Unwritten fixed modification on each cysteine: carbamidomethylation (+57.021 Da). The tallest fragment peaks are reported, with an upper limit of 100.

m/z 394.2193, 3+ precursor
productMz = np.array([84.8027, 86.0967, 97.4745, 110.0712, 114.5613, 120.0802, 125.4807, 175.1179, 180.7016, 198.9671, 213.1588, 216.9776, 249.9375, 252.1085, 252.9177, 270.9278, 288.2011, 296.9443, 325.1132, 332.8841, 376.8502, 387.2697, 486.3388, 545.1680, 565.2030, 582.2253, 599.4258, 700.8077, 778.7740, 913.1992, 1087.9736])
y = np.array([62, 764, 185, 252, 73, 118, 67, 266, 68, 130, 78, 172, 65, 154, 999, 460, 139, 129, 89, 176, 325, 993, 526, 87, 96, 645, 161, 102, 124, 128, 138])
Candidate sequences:
* HNNTDIVVIR (prob. 0.99)
Modified residues: none
Chemical formula: C50H85N17O16
Theoretical neutral mass: 1179.6360 Da
Cleavages seen: 6 of 9
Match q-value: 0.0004
Order not fixed by the main ion series: H1-N2, N3-D5
Peak identities:
L/I immonium 86.0967
H immonium 110.0712
y1 175.1179
internal-IV 213.1588
b2 252.1085
y2 288.2011
y3 387.2697
y4 486.3388
b5-NH3 565.2030
b5 582.2253
y5 599.4258

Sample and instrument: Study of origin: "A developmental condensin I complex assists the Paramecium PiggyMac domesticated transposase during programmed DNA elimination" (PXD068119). The specimen is from Paramecium tetraurelia. Digestion: trypsin. Instrument = timsTOF Pro 2.